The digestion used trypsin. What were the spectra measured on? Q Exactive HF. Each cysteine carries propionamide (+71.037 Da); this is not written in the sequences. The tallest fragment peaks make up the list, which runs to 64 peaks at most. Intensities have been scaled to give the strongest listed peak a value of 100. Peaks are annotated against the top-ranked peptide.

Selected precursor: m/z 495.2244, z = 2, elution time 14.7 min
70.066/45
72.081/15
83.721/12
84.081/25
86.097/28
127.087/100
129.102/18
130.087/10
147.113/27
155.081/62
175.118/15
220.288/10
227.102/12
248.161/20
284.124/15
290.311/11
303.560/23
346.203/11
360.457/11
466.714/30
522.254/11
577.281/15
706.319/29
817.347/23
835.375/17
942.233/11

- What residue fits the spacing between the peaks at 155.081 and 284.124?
  A difference of 129.043 is observed; it matches glutamate (E), residue mass 129.043.

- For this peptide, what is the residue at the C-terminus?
  It is lysine (K).

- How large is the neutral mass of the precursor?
  988.434 Da [(m/z − 1.00728) × 2].

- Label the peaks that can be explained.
  147.11 y1 +K | 248.16 y2 +T | 577.28 y5 +DDV | 706.32 y6 +E | 835.38 y7 +E | 466.71 y8++ +P | 155.08 b2 +GP | 284.12 b3 +E | 129.10 y1-H2O | 130.09 y1-NH3 | 127.09 a2 | 227.10 int. PE | 70.07 immonium P | 72.08 immonium V | 84.08 immonium K-NH3

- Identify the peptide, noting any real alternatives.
  GPEEDDVTK - 99%

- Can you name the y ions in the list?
  y1, y2, y5, y6, y7 and y8.

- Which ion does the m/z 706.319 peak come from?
  Peak m/z 706.319 -> y6: the last 6 residues (EDDVTK), charge 1+.

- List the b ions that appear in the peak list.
  b2 and b3.